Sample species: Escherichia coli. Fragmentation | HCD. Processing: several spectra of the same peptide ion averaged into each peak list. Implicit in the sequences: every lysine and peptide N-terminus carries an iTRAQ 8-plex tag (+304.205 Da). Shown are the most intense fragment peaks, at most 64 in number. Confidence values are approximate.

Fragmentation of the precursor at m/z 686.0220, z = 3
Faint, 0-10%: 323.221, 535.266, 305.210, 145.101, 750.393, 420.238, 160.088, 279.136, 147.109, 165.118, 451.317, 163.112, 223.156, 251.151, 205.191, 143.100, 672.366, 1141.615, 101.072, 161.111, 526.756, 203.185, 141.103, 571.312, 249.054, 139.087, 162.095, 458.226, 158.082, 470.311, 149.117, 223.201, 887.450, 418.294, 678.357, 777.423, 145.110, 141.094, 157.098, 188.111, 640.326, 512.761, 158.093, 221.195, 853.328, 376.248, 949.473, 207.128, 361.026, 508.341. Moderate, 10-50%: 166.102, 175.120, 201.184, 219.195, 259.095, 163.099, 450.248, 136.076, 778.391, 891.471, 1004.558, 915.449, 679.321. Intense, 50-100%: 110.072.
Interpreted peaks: y1 +R (175.120), y3 +FQ (450.248), y5 +LD (678.357), y6 +V (777.423), y7 +N (891.471), y8 +L (1004.558), y9 +H (1141.615), y9++ (571.312), b1 +D (420.238), b2 +D (535.266), b4 +SG (679.321), b5 +V (778.391), b6 +H (915.449), b6++ (458.226), b7++ +H (526.756), b9++ +LN (640.326), y1-NH3 (158.093), a5 (750.393), a6 (887.450), int(GV) (157.098), int(HL-CO) (223.156), int(HL) (251.151), immonium Q (101.072), immonium H (110.072), cleaved tag (305.210)
Rank 1: DDSGVHHLNVLDFQR - 99%
Monoisotopic mass: 2055.0441 Da
Share of listed intensity explained: 53%
Order not fixed by the main ion series: S3-G4, L11-D12, F13-Q14